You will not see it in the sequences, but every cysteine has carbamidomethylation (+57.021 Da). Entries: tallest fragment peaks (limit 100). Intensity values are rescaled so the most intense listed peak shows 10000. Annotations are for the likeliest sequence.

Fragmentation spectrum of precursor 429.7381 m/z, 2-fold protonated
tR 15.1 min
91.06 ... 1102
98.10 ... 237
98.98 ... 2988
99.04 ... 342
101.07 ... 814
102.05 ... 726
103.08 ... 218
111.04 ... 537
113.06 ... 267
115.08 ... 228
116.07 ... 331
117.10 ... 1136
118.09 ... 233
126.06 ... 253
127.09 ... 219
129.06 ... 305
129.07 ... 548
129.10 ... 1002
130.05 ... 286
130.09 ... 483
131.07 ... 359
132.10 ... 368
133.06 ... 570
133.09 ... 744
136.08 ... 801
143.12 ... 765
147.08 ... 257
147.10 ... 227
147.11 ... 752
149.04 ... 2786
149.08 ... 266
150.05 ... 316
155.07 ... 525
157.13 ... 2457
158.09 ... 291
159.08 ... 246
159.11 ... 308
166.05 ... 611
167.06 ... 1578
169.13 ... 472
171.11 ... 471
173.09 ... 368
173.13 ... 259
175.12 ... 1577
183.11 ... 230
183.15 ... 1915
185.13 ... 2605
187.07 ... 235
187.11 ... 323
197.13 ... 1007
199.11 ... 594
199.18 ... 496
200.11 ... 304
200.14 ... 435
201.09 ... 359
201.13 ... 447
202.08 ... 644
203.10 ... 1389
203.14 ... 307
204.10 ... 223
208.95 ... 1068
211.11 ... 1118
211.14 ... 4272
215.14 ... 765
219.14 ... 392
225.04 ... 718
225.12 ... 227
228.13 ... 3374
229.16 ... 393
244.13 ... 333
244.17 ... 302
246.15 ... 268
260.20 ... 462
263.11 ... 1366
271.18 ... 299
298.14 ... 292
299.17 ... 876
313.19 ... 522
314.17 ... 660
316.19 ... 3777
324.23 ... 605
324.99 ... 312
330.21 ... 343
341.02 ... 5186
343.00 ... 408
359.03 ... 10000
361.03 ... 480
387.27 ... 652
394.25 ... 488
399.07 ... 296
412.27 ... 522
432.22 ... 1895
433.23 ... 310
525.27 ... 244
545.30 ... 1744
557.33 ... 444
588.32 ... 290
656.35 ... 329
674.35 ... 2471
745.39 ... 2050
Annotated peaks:
y1 175.12
y4 432.22
y5 545.30
y6 674.35
y7 745.39
b2 185.13
b3 314.17
y1-NH3 158.09
a2 157.13
imm(E) 102.05
Call: LAELGAER (probable, 85%); LAELQER (outside chance, 10%)
Molecular formula: C36H63N11O13 | Bonds covered: 5 of 7 | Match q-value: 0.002 | Precursor neutral mass: 857.462 Da

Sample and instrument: Proteins were proteolysed with trypsin. Spectra were acquired by HCD fragmentation; the instrument was Orbitrap Exploris 240.